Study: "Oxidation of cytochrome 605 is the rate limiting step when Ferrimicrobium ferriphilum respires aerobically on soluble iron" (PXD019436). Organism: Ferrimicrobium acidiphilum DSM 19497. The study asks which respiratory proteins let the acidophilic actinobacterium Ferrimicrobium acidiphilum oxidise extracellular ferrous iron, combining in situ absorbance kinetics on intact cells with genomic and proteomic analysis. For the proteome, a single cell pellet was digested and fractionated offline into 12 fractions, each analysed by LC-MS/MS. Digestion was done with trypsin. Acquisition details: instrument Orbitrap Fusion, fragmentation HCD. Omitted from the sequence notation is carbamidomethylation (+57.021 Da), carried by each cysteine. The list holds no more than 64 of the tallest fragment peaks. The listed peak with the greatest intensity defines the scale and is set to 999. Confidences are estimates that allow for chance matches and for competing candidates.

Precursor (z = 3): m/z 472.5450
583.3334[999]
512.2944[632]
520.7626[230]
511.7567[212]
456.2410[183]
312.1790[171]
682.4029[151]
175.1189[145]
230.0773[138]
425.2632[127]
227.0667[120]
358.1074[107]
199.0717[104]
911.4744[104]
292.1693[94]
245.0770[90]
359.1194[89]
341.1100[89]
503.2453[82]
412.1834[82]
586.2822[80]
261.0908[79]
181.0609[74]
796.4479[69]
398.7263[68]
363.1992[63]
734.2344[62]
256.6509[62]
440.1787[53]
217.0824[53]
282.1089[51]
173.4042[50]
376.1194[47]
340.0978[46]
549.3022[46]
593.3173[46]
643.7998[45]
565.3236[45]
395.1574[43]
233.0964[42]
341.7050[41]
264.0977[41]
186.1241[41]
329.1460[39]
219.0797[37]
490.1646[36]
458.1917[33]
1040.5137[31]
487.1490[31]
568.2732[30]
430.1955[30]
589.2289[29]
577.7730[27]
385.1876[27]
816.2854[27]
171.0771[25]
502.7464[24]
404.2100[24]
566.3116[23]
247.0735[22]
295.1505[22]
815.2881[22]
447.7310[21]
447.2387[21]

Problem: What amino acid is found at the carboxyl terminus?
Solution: R, that is, arginine.

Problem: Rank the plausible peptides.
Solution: EDMEN(deam)NVASLHR
Confidence: confident, 98%
Also possible: nothing close

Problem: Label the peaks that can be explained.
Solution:
583.33 → y5
512.29 → y4
520.76 → y9²⁺
511.76 → y9-H2O²⁺
456.24 → y8²⁺
312.18 → y2
682.40 → y6
175.12 → y1
230.08 → N(deam)N internal
425.26 → y3
227.07 → b2-H2O
358.11 → b3-H2O
911.47 → y8
292.17 → y5²⁺
245.08 → b2
359.12 → EN(deam)N internal
341.11 → EN(deam)N-H2O internal
586.28 → y10²⁺
261.09 → ME internal
796.45 → y7
398.73 → y7²⁺
734.23 → b6
256.65 → y4²⁺
217.08 → a2
376.12 → b3
643.80 → y11²⁺
565.32 → y5-H2O
233.10 → ME-CO internal
341.71 → y6²⁺
329.15 → N(deam)NV internal
219.08 → DM-CO internal
490.16 → MEN(deam)N internal
458.19 → EN(deam)NV internal
1040.51 → y9
487.15 → b4-H2O
577.77 → y10-NH3²⁺
566.31 → y5-NH3
247.07 → DM internal
295.15 → y2-NH3
815.29 → b7-H2O
447.73 → y8-NH3²⁺
447.24 → y8-H2O²⁺

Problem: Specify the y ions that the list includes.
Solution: y1, y2, y3, y4, y5, y6, y7, y8, y9, y10 and y11.

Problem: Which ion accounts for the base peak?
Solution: m/z 583.3334 represents y5, namely the last 5 residues (ASLHR), charge 1+.

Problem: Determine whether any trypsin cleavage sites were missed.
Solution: There are none.